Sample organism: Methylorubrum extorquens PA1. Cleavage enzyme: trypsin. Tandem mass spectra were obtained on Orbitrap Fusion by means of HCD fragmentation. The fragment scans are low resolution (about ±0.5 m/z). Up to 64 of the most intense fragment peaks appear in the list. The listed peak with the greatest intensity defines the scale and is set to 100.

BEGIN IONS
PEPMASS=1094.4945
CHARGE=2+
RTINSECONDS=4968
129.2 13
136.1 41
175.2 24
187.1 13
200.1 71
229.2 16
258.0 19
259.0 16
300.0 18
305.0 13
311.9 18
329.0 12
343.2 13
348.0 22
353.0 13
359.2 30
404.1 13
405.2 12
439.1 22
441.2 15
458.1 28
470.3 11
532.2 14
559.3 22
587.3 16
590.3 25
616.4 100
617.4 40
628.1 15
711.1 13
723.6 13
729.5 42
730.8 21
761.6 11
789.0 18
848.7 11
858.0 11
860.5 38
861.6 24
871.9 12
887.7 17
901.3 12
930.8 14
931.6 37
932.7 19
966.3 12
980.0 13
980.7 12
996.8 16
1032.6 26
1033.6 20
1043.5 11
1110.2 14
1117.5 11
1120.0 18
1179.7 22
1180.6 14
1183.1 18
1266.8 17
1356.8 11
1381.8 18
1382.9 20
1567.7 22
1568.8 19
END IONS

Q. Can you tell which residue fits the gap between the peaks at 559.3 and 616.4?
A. The peaks are 57.1 apart, matching glycine (G) with residue mass 57.0.

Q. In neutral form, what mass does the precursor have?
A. 2186.974 Da, calculated as (m/z − 1.00728) × 2.

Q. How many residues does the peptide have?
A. 20 amino acid residues.

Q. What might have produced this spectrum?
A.
* AQEEYGEDSFTAMIGAEAIR (very strong)

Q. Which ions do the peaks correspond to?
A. y1 175.2, y3 359.2, y5 559.3, y6 616.4, y7 729.5, y8 860.5, y9 931.6, y10 1032.6, y11 1179.7, y11^2 590.3, y12 1266.8, y13 1381.8, y15 1567.7, b2 200.1, b3 329.0, b4 458.1, y4-H2O 470.3, b4-NH3 441.2, immonium Y 136.1, y6+i 617.4, y8+i 861.6, y9+i 932.7, y10+i 1033.6, y11+i 1180.6, y15+i 1568.8

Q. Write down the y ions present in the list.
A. y1, y3, y5, y6, y7, y8, y9, y10, y11, y12, y13 and y15.

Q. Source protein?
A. DNA-directed RNA polymerase subunit beta' (rpoC, A9W8N9), residues 169 to 188.